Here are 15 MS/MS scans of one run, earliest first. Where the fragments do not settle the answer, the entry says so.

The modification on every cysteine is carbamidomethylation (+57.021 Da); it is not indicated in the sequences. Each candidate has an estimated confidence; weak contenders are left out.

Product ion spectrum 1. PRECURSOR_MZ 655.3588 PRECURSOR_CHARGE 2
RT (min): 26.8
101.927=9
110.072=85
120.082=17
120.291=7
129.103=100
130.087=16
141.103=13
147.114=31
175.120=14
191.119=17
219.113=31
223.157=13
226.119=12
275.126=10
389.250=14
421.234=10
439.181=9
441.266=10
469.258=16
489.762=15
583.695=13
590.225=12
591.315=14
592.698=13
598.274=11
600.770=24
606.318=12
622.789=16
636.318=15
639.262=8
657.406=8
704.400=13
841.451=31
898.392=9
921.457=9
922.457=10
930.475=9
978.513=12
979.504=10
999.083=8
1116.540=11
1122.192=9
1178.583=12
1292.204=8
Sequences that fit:
1) FAIHHISDNKK [99%]
Precursor error: +7.0 ppm; Taxon: Candida albicans; Measured neutral mass: 1308.703 Da; Cleavage: one end was not made by the enzyme
Ions assigned: [(129.10, "y1-H2O"), (110.07, "immonium H"), (147.11, "y1"), (841.45, "y7"), (219.11, "b2"), (120.08, "immonium F"), (191.12, "a2"), (130.09, "y1-NH3"), (469.26, "b4"), (489.76, "y8++"), (591.32, "y5"), (389.25, "y3"), (704.40, "y6"), (978.51, "y8"), (606.32, "b5"), (275.13, "internal HH"), (441.27, "a4"), (421.23, "y7++"), (922.46, "b8 isotope"), (921.46, "b8")]

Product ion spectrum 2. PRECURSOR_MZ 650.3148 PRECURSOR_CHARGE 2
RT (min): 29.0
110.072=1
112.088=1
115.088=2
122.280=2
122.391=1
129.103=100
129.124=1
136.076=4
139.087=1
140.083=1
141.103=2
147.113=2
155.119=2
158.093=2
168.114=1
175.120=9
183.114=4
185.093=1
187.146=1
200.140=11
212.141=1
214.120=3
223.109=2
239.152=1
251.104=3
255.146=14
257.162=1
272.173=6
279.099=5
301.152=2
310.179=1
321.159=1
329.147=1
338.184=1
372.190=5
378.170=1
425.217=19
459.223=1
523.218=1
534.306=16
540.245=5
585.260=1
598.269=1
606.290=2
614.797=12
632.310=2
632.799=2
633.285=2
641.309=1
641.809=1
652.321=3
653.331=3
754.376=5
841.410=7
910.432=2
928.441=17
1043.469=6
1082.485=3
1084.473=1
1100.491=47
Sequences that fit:
1) AKGDSSTIDSYR [99%]
Precursor error: +3.7 ppm; Taxon: Candida albicans; Measured neutral mass: 1298.615 Da; Cleavage: one end was not made by the enzyme
Ions assigned: [(1100.49, "y10"), (425.22, "y3"), (928.44, "y8"), (614.80, "y11++"), (200.14, "b2"), (175.12, "y1"), (841.41, "y7"), (1043.47, "y9"), (540.25, "y4"), (754.38, "y6"), (372.19, "b4"), (183.11, "b2-NH3"), (136.08, "immonium Y"), (653.33, "y5"), (1082.49, "y10-H2O"), (251.10, "internal SY"), (158.09, "y1-NH3"), (606.29, "y11-NH3++"), (910.43, "y8-H2O"), (223.11, "internal SY-CO"), (301.15, "internal KGD"), (112.09, "immonium R-NH3"), (257.16, "b3"), (523.22, "y4-NH3"), (239.15, "b3-H2O"), (338.18, "y2"), (641.81, "p-NH3++"), (641.31, "p-H2O++"), (459.22, "b5"), (321.16, "y2-NH3")]

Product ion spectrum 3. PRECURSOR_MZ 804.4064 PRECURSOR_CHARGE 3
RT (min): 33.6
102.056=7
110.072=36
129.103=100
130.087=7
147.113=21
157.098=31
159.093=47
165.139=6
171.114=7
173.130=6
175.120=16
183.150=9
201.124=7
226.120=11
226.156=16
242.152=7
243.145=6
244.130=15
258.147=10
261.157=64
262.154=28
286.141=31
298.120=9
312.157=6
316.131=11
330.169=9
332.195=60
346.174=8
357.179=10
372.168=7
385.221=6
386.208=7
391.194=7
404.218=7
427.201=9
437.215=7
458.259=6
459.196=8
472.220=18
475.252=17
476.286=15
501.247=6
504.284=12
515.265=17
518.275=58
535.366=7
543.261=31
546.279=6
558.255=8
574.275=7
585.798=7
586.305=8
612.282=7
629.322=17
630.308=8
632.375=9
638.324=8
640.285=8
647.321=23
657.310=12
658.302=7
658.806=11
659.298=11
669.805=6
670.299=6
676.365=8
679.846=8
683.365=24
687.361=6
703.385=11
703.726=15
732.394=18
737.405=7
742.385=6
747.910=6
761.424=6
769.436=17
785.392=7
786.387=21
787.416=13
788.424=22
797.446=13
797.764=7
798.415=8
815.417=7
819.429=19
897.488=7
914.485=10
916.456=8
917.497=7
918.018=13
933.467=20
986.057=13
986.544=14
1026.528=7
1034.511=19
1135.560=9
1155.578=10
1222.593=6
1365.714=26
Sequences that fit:
1) KPPVIHNEDGTSTTNSGSLAQEK as its M+1 isotope [99%]
Taxon: Candida albicans; Measured neutral mass: 2410.197 Da (M+1 peak)
Ions assigned: [(129.10, "y1-H2O"), (110.07, "immonium H"), (147.11, "y1"), (933.47, "y9"), (1034.51, "y10"), (819.43, "y8"), (732.39, "y7"), (475.25, "y4"), (629.32, "b12-H2O++"), (769.44, "b7-NH3"), (226.16, "b2"), (258.15, "y2-H2O"), (1135.56, "y11"), (586.31, "b11-H2O++ isotope"), (638.32, "b12++"), (679.85, "b13-H2O++"), (386.21, "y3-H2O"), (130.09, "y1-NH3"), (404.22, "y3"), (585.80, "b11-H2O++"), (535.37, "b5"), (102.06, "immonium E"), (897.49, "b8-H2O"), (1222.59, "y12"), (385.22, "b7-NH3++"), (458.26, "b8++")]

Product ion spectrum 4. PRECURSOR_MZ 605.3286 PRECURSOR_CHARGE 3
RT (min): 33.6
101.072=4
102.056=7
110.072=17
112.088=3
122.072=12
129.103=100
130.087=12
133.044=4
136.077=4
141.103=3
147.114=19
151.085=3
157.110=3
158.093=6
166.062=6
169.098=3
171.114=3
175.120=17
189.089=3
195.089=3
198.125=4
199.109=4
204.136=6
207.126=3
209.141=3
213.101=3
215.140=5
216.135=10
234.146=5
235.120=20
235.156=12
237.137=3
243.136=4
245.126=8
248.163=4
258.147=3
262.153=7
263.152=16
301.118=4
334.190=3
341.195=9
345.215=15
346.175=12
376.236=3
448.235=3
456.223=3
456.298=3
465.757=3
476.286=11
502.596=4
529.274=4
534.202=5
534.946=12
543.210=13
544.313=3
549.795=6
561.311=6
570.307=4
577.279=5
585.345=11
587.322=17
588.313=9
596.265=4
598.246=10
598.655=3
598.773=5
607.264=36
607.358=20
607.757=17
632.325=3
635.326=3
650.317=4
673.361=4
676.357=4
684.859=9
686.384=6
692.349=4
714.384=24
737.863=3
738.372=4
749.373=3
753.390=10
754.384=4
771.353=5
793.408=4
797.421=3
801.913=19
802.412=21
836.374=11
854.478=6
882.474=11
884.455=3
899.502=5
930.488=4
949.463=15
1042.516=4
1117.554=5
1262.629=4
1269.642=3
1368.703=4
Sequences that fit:
1) RISVEEPAKEEGAAPTK as its M+2 isotope [99%]
Taxon: Candida albicans; Measured neutral mass: 1812.964 Da (M+2 peak)
Ions assigned: [(129.10, "y1-H2O"), (714.38, "b6"), (802.41, "y8"), (147.11, "y1"), (345.22, "y3"), (130.09, "y1-NH3"), (585.35, "b5"), (882.47, "b8"), (102.06, "immonium E"), (854.48, "a8"), (549.80, "y11++"), (561.31, "b10-H2O++"), (686.38, "a6"), (248.16, "y2"), (673.36, "y7"), (570.31, "b10++"), (930.49, "y9"), (598.66, "p-H2O+++"), (544.31, "y6"), (456.30, "b4"), (112.09, "immonium R-NH3"), (465.76, "y9++")]

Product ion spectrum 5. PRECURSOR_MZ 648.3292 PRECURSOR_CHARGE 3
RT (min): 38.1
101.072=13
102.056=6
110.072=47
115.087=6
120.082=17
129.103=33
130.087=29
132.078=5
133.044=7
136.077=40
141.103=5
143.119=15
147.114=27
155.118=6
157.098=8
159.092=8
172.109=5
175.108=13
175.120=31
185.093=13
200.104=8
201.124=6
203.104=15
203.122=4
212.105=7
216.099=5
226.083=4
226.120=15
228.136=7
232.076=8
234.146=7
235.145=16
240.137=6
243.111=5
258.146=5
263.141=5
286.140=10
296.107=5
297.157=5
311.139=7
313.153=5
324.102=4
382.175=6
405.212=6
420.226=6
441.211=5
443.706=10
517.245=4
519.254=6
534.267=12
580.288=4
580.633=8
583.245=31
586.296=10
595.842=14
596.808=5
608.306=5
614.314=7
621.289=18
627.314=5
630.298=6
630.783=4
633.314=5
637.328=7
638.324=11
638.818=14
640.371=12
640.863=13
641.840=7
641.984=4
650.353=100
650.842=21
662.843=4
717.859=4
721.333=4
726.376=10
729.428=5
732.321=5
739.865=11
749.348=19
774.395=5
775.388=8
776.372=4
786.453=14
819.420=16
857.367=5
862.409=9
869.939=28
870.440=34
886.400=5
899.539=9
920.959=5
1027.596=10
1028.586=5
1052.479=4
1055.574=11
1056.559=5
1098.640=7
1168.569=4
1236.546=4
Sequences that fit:
1) TTTWQRPALHQSETER as its M+2 isotope [99%]
Taxon: Candida albicans; Measured neutral mass: 1941.966 Da (M+2 peak)
Ions assigned: [(110.07, "immonium H"), (870.44, "y14++ isotope"), (175.12, "y1"), (869.94, "y14++"), (749.35, "y6"), (621.29, "y5"), (819.42, "b14++"), (203.10, "b2"), (175.11, "a2"), (185.09, "b2-H2O"), (101.07, "immonium Q"), (1055.57, "b9"), (726.38, "y12++"), (286.14, "b3-H2O"), (443.71, "y7++"), (159.09, "immonium W"), (102.06, "immonium E"), (405.21, "y3"), (886.40, "y7"), (732.32, "y6-NH3"), (774.40, "b6"), (517.25, "internal TTWQ"), (641.98, "p-NH3+++"), (717.86, "y12-NH3++")]

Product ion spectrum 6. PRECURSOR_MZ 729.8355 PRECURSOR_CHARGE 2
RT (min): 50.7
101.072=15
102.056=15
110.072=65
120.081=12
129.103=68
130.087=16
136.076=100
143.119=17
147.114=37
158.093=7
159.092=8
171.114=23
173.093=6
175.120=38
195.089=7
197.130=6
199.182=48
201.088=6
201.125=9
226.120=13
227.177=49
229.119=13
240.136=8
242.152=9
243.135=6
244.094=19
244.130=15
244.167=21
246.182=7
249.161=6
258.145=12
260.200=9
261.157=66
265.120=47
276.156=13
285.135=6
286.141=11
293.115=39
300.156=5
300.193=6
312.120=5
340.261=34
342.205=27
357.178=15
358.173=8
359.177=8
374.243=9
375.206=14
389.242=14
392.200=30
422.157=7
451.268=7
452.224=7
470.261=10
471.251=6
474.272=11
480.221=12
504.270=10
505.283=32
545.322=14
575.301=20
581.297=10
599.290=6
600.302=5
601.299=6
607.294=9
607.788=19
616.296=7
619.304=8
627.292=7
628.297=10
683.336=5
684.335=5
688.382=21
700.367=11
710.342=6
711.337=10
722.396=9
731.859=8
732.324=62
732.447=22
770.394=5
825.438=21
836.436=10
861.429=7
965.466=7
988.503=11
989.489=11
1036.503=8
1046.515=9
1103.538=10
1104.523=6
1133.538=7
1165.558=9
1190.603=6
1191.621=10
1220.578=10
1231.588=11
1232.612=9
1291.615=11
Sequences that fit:
1) YEEAENFTVNNK as its M+1 isotope [99%]
Taxon: Candida albicans; Measured neutral mass: 1457.656 Da (M+1 peak)
Ions assigned: [(136.08, "immonium Y"), (129.10, "y1-H2O"), (261.16, "y2"), (265.12, "a2"), (293.12, "b2"), (147.11, "y1"), (130.09, "y1-NH3"), (102.06, "immonium E"), (244.13, "y2-NH3"), (375.21, "y3"), (120.08, "immonium F"), (474.27, "y4"), (836.44, "y7"), (722.40, "y6"), (1165.56, "y10"), (1036.50, "y9"), (358.17, "y3-NH3"), (422.16, "b3"), (965.47, "y8")]

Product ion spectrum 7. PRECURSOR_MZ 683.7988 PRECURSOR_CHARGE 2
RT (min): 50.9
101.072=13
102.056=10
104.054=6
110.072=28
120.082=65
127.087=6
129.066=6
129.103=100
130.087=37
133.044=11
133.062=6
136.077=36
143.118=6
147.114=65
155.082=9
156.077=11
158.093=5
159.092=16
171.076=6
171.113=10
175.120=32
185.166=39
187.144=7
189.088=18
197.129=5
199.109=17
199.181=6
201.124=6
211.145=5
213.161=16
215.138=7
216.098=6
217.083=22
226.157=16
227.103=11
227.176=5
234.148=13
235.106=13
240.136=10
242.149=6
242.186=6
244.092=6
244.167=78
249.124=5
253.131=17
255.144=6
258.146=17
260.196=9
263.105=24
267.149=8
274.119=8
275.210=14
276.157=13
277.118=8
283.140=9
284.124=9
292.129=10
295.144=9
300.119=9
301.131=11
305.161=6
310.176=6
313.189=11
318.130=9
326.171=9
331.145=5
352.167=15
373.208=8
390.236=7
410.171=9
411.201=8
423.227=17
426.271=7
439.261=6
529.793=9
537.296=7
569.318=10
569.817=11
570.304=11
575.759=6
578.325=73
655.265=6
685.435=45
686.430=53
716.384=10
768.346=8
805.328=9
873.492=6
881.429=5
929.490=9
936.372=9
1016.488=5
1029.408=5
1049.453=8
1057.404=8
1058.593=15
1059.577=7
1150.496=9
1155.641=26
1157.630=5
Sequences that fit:
1) SETLMSEEQYK and a sodium ion in place of a proton (+21.982 Da), position not fixed by the fragments [90%]
Taxon: Candida albicans; Measured neutral mass: 1365.583 Da
Ions assigned: [(129.10, "y1-H2O"), (147.11, "y1"), (130.09, "y1-NH3"), (136.08, "immonium Y"), (217.08, "b2"), (189.09, "a2"), (101.07, "immonium Q"), (102.06, "immonium E"), (805.33, "y6"), (318.13, "b3"), (936.37, "y7"), (300.12, "b3-H2O"), (1150.50, "y9"), (1049.45, "y8"), (1057.40, "b9"), (310.18, "y2"), (575.76, "y9++"), (104.05, "immonium M"), (1029.41, "a9")]

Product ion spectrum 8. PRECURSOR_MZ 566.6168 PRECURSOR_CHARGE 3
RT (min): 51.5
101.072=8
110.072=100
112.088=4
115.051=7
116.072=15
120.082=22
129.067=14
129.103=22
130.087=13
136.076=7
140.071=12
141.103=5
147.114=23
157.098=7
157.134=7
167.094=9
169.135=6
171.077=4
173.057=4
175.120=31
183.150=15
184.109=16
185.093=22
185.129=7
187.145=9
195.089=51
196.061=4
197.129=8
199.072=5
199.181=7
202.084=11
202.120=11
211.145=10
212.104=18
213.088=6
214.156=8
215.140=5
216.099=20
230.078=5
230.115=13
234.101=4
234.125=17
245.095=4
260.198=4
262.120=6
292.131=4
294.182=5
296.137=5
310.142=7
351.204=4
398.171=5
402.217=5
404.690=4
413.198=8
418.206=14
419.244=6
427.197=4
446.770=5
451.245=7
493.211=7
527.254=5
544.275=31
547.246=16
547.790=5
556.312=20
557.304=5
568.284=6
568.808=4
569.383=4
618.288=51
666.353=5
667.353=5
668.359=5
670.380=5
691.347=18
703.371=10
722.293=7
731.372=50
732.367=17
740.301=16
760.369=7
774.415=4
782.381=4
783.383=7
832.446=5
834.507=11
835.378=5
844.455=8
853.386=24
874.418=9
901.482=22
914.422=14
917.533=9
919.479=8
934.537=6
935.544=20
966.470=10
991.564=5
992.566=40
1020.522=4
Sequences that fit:
1) GGDGSHTQLLLAENER as its M+1 isotope [99%]
Taxon: Candida albicans; Measured neutral mass: 1696.829 Da (M+1 peak)
Ions assigned: [(110.07, "immonium H"), (618.29, "y5"), (731.37, "y6"), (175.12, "y1"), (853.39, "b9"), (547.25, "y4"), (740.30, "b8"), (418.21, "y3"), (202.08, "a3"), (966.47, "b10"), (101.07, "immonium Q"), (844.46, "y7"), (722.29, "b8-H2O"), (783.38, "y14-NH3++"), (115.05, "b2"), (835.38, "b9-H2O"), (230.08, "b3"), (427.20, "b9++"), (112.09, "immonium R-NH3")]

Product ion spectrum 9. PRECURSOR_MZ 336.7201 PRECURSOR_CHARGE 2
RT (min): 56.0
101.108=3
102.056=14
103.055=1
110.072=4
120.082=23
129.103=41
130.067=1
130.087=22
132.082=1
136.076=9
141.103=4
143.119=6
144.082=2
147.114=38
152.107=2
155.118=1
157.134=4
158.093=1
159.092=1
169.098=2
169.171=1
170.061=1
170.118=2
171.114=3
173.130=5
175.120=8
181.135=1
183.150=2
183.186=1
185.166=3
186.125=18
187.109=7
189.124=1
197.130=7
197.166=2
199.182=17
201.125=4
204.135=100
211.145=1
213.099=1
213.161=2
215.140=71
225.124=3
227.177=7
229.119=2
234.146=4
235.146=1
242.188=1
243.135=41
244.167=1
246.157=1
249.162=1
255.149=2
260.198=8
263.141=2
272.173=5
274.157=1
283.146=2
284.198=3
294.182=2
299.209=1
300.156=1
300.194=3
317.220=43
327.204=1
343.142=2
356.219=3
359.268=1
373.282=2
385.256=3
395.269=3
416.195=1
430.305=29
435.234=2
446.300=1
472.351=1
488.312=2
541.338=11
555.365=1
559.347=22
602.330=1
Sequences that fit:
1) LAVSLGL [35%]
2) IAVSIGI [35%]
3) other [30%]
Measured neutral mass: 671.426 Da
Ions assigned, taking the likeliest candidate: [(559.35, "y6"), (541.34, "b6"), (157.13, "a2"), (171.11, "y2-H2O"), (284.20, "b3"), (488.31, "y5"), (189.12, "y2")]

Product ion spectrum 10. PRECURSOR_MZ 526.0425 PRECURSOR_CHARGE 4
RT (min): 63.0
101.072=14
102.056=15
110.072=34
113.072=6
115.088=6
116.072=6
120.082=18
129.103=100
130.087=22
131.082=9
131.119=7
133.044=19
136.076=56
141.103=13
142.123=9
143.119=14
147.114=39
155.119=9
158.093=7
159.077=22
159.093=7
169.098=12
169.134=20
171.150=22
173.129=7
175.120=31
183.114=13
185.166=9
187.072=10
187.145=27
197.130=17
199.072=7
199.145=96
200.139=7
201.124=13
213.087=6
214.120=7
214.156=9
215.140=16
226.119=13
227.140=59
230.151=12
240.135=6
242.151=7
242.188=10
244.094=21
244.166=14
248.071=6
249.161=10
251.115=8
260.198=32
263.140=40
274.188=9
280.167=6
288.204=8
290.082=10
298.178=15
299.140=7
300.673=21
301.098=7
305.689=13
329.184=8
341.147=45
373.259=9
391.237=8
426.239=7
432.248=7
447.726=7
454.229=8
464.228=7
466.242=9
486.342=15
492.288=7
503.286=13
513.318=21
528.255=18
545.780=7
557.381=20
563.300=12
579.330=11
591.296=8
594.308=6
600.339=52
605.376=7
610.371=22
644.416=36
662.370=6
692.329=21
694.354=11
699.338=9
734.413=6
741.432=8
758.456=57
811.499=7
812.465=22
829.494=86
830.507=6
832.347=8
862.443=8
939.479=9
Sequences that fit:
1) IKEAQNYKDPVTIPAGDIK as its M+1 isotope [99%]
Taxon: Candida albicans; Measured neutral mass: 2100.141 Da (M+1 peak)
Ions assigned: [(129.10, "y1-H2O"), (136.08, "immonium Y"), (600.34, "y6"), (147.11, "y1"), (260.20, "y2"), (130.09, "y1-NH3"), (300.67, "y6++"), (102.06, "immonium E"), (101.07, "immonium Q"), (503.29, "y5"), (242.19, "b2"), (432.25, "y4"), (545.78, "b9++"), (594.31, "b10++")]

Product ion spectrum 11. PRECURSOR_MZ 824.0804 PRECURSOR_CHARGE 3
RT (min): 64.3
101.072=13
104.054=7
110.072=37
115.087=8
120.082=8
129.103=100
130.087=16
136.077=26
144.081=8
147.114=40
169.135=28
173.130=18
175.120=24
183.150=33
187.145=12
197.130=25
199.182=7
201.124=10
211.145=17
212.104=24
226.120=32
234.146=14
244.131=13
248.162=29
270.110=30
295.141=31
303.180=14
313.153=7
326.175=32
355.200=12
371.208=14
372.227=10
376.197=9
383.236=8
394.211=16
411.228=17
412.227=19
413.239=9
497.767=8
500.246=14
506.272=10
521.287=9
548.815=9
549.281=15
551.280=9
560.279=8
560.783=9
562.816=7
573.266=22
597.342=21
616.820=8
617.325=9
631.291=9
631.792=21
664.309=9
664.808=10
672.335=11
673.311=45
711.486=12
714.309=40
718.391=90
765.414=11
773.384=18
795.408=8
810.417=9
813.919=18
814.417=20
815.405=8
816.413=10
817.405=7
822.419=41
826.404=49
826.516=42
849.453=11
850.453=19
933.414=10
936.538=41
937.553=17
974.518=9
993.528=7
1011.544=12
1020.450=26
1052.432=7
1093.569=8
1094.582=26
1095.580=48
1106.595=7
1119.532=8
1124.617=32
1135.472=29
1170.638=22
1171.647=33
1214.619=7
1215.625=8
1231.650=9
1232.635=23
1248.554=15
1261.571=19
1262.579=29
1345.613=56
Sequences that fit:
1) KKDPQPVMSLPLDSCTVSDHSK as its M+1 isotope [99%]
Taxon: Candida albicans; Measured neutral mass: 2469.219 Da (M+1 peak)
Ions assigned: [(129.10, "b2++"), (1345.61, "y12"), (673.31, "y12++"), (147.11, "y1"), (110.07, "immonium H"), (1124.62, "b10"), (326.18, "internal PLD"), (1135.47, "y10"), (1020.45, "y9"), (573.27, "y5"), (597.34, "b5"), (773.38, "y7"), (130.09, "y1-NH3"), (1248.55, "y11"), (371.21, "y3"), (234.15, "y2"), (101.07, "immonium Q"), (1011.54, "b9"), (355.20, "b3-NH3"), (672.34, "y6"), (664.81, "y12-H2O++ isotope"), (372.23, "b3"), (933.41, "y8"), (506.27, "b9++"), (664.31, "y12-H2O++"), (993.53, "b9-H2O"), (562.82, "b10++"), (104.05, "immonium M")]

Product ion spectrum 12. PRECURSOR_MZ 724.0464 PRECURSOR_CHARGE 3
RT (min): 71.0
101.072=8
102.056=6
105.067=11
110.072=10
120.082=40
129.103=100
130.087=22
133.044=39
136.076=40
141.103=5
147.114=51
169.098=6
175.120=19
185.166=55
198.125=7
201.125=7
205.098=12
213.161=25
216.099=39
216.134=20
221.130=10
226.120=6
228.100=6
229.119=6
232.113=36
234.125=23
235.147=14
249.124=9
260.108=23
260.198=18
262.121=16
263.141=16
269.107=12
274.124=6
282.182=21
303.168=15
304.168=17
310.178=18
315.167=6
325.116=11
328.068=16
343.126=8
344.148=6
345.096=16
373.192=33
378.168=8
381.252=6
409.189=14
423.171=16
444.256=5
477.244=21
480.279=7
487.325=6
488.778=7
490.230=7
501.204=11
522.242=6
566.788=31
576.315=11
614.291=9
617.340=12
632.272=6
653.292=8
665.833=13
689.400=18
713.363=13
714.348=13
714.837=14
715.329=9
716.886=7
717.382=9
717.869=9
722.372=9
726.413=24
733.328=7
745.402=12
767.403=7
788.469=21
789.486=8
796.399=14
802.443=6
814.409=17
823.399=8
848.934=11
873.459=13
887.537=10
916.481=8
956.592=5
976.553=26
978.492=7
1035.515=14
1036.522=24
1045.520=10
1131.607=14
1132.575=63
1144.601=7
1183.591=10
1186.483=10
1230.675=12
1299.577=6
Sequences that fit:
1) VLCVYVSSKPPSAANDAVYK as its M+2 isotope [99%]
Taxon: Candida albicans; Measured neutral mass: 2169.117 Da (M+2 peak)
Ions assigned: [(129.10, "y1-H2O"), (1132.58, "y11"), (185.17, "a2"), (147.11, "y1"), (136.08, "immonium Y"), (133.04, "immonium C(cam)"), (373.19, "b3"), (566.79, "y11++"), (213.16, "b2"), (1036.52, "y10 isotope"), (130.09, "y1-NH3"), (310.18, "y2"), (423.17, "internal CVY"), (303.17, "internal SSK"), (1035.52, "y10"), (665.83, "y13-NH3++"), (848.93, "y16++"), (717.87, "y14++"), (480.28, "y4"), (767.40, "y15++"), (978.49, "y18++"), (522.24, "internal CVYV")]

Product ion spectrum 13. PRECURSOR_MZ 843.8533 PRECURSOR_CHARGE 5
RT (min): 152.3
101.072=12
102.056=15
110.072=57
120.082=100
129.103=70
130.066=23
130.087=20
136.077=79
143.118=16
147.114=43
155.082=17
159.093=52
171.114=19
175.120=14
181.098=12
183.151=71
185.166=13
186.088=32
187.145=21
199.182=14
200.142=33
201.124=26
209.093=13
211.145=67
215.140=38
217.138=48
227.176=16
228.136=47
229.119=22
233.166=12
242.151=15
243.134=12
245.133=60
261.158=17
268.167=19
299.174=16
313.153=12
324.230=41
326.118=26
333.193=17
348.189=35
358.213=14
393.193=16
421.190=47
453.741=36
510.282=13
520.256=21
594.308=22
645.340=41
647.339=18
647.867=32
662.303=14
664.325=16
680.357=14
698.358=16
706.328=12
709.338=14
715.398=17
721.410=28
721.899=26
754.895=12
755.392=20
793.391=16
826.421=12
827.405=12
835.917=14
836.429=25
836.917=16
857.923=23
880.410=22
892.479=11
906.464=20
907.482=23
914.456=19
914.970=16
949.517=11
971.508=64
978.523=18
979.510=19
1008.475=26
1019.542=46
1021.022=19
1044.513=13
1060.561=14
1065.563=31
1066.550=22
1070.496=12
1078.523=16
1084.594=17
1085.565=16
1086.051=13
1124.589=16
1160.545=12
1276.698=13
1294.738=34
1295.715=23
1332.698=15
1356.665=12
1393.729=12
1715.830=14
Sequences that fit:
1) LPGISETAHIFAGVDVTKEPIPILPTVHYNMGGIPTNWK as its M+2 isotope [90%]
Taxon: Candida albicans; Measured neutral mass: 4214.230 Da (M+2 peak)
Ions assigned: [(120.08, "immonium F"), (136.08, "immonium Y"), (183.15, "a2"), (129.10, "y1-H2O"), (211.15, "b2"), (110.07, "immonium H"), (159.09, "immonium W"), (228.14, "internal AGV"), (1019.54, "b10"), (147.11, "y1"), (645.34, "y5"), (324.23, "internal IPI"), (453.74, "b9++"), (1065.56, "y29+++"), (857.92, "y15++"), (906.46, "b9"), (130.09, "y1-NH3"), (755.39, "b15++ isotope"), (914.46, "y16++"), (268.17, "b3"), (978.52, "b28+++"), (333.19, "y2"), (1124.59, "y20++"), (102.06, "immonium E"), (680.36, "b7-H2O"), (709.34, "y12++"), (510.28, "b10++"), (1393.73, "b14"), (313.15, "internal PTN"), (754.90, "b15++")]

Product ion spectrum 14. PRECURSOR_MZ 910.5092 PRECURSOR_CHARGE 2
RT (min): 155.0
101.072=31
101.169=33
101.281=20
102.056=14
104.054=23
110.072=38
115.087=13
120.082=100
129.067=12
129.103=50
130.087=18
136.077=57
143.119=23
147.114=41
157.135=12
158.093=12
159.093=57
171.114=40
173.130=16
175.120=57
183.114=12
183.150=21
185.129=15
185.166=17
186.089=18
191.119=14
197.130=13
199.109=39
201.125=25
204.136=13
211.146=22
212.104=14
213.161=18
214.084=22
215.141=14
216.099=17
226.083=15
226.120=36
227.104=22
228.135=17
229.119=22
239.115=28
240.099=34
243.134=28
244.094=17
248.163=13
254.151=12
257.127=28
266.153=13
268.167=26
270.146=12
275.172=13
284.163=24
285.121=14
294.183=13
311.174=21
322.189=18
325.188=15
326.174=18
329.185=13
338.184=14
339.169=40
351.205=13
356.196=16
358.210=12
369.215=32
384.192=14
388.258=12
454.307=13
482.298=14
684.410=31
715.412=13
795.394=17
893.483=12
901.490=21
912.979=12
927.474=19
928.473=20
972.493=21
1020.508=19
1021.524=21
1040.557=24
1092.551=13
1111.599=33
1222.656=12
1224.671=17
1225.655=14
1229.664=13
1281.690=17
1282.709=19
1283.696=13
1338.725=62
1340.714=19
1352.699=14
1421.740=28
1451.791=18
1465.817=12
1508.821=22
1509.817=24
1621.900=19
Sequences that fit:
1) TPLGLGGLALFNTGLYGR [98%]
Precursor error: +2.5 ppm; Taxon: Candida albicans; Measured neutral mass: 1819.004 Da; Cleavage: one end was not made by the enzyme
Ions assigned: [(120.08, "immonium F"), (1338.73, "y13"), (136.08, "immonium Y"), (175.12, "y1"), (171.11, "a2"), (199.11, "b2"), (1111.60, "y10"), (369.22, "b4"), (268.17, "internal PLG"), (1509.82, "y15 isotope"), (1040.56, "y9"), (1508.82, "y15"), (901.49, "p-H2O++"), (928.47, "y8 isotope"), (927.47, "y8"), (1621.90, "y16"), (1451.79, "y14"), (1281.69, "y12"), (1224.67, "y11"), (228.14, "internal GLG"), (482.30, "b5"), (294.18, "b3-H2O"), (351.21, "b4-H2O"), (454.31, "a5"), (158.09, "y1-NH3")]

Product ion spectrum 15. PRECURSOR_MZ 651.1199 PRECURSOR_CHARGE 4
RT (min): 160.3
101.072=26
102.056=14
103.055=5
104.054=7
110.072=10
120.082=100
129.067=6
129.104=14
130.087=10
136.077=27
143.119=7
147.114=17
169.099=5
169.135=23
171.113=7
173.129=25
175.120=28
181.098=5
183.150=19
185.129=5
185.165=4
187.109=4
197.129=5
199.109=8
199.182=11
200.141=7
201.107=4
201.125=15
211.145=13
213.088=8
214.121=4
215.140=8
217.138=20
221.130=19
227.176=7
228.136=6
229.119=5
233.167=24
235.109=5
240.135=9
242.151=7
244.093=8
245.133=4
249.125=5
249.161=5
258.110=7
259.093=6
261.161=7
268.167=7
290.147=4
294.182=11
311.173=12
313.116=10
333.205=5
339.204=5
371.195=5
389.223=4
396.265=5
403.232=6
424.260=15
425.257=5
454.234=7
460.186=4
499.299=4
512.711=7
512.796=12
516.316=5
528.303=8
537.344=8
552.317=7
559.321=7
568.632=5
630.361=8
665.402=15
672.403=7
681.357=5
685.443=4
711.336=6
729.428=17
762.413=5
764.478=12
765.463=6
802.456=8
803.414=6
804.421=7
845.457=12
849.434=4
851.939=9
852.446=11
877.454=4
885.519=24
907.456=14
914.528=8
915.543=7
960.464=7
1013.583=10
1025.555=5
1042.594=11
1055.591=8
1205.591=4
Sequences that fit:
1) IPAAAIQVPIGAEENLQGVVNIIDR as its M+1 isotope [98%]
Taxon: Candida albicans; Measured neutral mass: 2600.450 Da (M+1 peak)
Ions assigned: [(175.12, "y1"), (101.07, "immonium Q"), (885.52, "y8"), (183.15, "a2"), (729.43, "y6"), (665.40, "b7"), (424.26, "b5"), (102.06, "immonium E"), (211.15, "b2"), (764.48, "b8"), (1013.58, "y9"), (537.34, "b6"), (630.36, "y5"), (403.23, "y3"), (516.32, "y4"), (396.27, "a5"), (290.15, "y2")]

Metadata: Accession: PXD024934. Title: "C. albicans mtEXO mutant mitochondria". The analysed material came from Candida albicans. Experimental condition: material: isolated mitochondria; extract: FASP trypsin digest. Enzyme used for proteolysis: trypsin. Acquired on LTQ Orbitrap Elite with HCD.